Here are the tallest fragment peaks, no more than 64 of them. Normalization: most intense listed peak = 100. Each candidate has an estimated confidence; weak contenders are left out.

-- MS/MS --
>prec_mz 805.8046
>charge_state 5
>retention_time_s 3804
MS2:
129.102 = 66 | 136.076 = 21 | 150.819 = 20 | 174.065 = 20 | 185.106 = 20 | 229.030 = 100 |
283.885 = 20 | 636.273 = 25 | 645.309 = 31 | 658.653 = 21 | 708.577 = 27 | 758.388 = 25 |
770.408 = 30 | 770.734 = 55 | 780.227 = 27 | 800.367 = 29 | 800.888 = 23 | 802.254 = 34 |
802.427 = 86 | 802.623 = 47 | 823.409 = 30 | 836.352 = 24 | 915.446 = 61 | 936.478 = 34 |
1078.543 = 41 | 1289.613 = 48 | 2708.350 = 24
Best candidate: KEAIAEHAKDTGEGYQTPNIILDIQPGGNHVIEDSHK (60%); or other (40%)
Precursor neutral mass: 4023.987 Da
Marked peaks: y(1)-H2O (129.102), immonium Y (136.076), y(12)²⁺ (645.309), b(15)²⁺ (800.888), y(15)²⁺ (823.409), b(17)²⁺ (915.446), y(17)²⁺ (936.478), y(9) (1078.543), y(12) (1289.613)

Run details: Sample from Homo sapiens. Recorded for this sample: material: frontal cortex; clinical group: Alzheimer's disease. Enzymatic digestion was performed using Lys-N. MS/MS on Orbitrap Eclipse, fragmentation by HCD.